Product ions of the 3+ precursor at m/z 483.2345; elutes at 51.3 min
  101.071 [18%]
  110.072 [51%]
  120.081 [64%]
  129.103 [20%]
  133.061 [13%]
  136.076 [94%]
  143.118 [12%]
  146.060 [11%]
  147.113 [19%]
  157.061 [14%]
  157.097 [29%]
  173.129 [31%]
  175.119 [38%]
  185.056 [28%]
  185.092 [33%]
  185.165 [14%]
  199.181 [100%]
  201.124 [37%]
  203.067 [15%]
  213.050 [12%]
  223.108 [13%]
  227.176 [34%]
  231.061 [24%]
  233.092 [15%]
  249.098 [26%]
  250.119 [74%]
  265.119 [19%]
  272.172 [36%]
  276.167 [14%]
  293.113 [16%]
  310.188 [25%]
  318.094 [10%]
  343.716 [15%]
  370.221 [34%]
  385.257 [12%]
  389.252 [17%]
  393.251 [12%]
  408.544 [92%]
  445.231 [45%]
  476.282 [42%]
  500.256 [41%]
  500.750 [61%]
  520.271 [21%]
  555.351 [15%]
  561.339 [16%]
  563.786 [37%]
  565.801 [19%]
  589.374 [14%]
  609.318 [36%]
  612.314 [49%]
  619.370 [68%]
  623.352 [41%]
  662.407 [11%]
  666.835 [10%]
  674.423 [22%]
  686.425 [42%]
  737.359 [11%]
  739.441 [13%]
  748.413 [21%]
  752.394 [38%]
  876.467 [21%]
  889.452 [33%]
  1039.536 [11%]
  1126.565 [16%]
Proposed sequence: DN[Deamidated]SIQHEFSLTR
Confidence: 99%
Not ruled out: none in contention
Monoisotopic mass: 1446.6739 Da
Error: +5.3 ppm
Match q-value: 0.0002
From protein: Thy-1 membrane glycoprotein (Thy1, P01831)
Location: 46-57
Precursor neutral mass: 1446.682 Da
Order not fixed by the main ion series: I4-Q5
Marked peaks:
- immonium Q, 101.07
- immonium H, 110.07
- immonium F, 120.08
- y1, 175.12
- a2, 203.07
- b2-H2O, 213.05
- b2, 231.06
- y2, 276.17
- b3, 318.09
- y3, 389.25
- y7 2+, 445.23
- y4, 476.28
- y8-H2O 2+, 500.26
- y8-NH3 2+, 500.75
- y9 2+, 565.80
- y10 2+, 609.32
- y5, 623.35
- y11 2+, 666.84
- y6, 752.39
- y7, 889.45

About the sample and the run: In terms of species, the sample is from Mus musculus. Whole mouse brain lysed in SDC, reduced/alkylated, trypsin digested, HLB-SPE cleanup; Easy-nLC 1000 with 7 cm C18-AQ column, 12 or 120 min gradients, Q Exactive positive mode, top-15 DDA HCD. Recorded for this sample: material: brain tryptic digest; dose: 100 ng peptide injected. Digest: trypsin. Peptides were fragmented with HCD and the spectra were recorded on Q Exactive.